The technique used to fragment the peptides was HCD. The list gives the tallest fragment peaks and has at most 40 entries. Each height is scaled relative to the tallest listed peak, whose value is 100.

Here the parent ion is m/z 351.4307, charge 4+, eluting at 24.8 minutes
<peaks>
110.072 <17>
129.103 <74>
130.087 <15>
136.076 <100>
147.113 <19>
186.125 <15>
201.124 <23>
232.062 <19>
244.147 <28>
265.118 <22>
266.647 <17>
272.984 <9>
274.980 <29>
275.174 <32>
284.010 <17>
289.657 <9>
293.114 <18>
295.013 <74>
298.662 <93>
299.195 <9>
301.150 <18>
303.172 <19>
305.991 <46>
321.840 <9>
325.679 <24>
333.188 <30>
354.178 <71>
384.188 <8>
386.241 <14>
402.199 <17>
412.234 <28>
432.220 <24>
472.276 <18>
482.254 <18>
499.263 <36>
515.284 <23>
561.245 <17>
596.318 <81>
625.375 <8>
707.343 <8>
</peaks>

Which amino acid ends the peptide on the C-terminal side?
Lysine [K].

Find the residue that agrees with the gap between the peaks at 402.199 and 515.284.
The gap comes to 113.085. The residue that fits is leucine or isoleucine (L/I), residue mass 113.084.

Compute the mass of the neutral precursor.
(m/z − 1.00728) × 4 = 1401.694 Da.

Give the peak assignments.
y1 (147.113), y3 (275.174), y4 (412.234), y5 (499.263), y6 (596.318), y6++ (298.662), b4 (402.199), b5 (515.284), y1-H2O (129.103), y1-NH3 (130.087), y2-NH3 (201.124), y6-H2O++ (289.657), y7-H2O (707.343), y7-H2O++ (354.178), b4-H2O (384.188), GK internal (186.125), YE-CO internal (265.118), YE internal (293.114), GKD internal (301.150), immonium H (110.072), immonium Y (136.076)

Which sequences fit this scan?
TGKDLYEPSHGAK (99%)

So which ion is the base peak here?
The identity of the m/z 136.076 peak is immonium Y: the immonium ion of tyrosine.